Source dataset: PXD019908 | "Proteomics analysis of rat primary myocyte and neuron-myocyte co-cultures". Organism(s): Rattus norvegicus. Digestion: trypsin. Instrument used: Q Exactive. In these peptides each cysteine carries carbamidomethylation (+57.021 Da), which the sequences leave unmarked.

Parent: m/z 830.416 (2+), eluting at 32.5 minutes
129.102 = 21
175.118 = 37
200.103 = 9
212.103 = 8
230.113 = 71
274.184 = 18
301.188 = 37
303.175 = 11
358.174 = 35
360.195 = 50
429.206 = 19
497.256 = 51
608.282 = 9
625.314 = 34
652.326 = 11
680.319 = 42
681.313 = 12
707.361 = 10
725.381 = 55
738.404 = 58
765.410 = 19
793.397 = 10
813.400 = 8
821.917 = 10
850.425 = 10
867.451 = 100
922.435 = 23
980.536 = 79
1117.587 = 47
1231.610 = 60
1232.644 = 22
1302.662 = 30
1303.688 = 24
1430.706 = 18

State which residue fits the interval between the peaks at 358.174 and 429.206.
Measured gap 71.032 versus residue mass 71.037: a match to alanine (A).

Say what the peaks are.
| m/z | ion |
|---|---|
| 175.118 | y1 |
| 303.175 | y2 |
| 360.195 | y3 |
| 497.256 | y4 |
| 625.314 | y5 |
| 738.404 | y6 |
| 867.451 | y7 |
| 980.536 | y8 |
| 1117.587 | y9 |
| 1231.610 | y10 |
| 1302.662 | y11 |
| 1430.706 | y12 |
| 230.113 | b2 |
| 358.174 | b3 |
| 429.206 | b4 |
| 680.319 | b6 |
| 793.397 | b7 |
| 922.435 | b8 |
| 608.282 | y5-NH3 |
| 850.425 | y7-NH3 |
| 707.361 | y12-NH3++ |
| 212.103 | b2-H2O |
| 821.917 | prec-NH3++ |
| 200.103 | int(QA) |

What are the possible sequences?
TQQANHIELQHGQR
Posterior probability: 99%